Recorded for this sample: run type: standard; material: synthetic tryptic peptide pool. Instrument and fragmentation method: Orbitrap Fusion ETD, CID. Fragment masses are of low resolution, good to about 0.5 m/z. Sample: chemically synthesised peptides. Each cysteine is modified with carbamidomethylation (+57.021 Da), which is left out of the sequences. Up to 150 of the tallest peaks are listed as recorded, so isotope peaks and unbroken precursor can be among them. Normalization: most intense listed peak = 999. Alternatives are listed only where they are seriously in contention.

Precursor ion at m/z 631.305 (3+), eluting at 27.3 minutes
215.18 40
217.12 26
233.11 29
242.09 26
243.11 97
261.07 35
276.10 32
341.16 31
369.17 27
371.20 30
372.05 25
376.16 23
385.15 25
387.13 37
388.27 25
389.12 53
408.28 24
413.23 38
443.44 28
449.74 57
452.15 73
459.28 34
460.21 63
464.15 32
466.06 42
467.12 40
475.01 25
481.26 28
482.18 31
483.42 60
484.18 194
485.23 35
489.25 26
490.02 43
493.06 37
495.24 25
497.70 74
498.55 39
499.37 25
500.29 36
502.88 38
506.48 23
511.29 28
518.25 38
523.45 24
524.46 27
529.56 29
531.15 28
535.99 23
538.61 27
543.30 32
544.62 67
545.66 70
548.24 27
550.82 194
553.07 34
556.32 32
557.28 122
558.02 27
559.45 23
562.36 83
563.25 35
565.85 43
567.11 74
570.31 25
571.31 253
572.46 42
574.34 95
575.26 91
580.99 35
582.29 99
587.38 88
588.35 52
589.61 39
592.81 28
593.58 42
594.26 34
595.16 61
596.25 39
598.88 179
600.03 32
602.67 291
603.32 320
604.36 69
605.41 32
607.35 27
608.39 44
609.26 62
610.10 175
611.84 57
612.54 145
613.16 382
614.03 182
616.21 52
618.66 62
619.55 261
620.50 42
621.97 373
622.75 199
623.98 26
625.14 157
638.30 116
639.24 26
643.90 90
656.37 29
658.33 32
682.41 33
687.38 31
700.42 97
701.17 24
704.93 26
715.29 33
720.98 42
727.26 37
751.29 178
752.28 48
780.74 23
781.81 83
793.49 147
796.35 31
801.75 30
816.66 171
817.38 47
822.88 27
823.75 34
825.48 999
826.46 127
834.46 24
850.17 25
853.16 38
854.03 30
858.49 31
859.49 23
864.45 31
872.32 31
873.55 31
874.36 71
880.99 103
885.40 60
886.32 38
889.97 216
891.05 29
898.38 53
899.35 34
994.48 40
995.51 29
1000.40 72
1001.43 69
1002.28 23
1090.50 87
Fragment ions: 825.48 (y14^2); 571.31 (b9^2); 889.97 (y15^2); 550.82 (y14^3); 751.29 (y7); 638.30 (y6); 880.99 (y15-18^2); 243.11 (b2); 700.42 (y12^2); 643.90 (y11^2); 781.81 (y13^2); 562.36 (b9-18^2); 452.15 (y4); 898.38 (y8); 752.28 (y7 iso1); 994.48 (b8); 899.35 (y8 iso1); 995.51 (b8 iso1); 639.24 (y6 iso1)
Interpretation: IESYLHNHFIGEGM(ox)TK, secure
Modified residues: oxidation on M14; Formula: C84H126N22O26S; Theoretical neutral mass: 1890.8934 Da; Intensity explained: 26%; Cleavages seen: 9 of 15; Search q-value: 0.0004; Residues the ladder does not order: H6-H8, G11-E12, G13-K16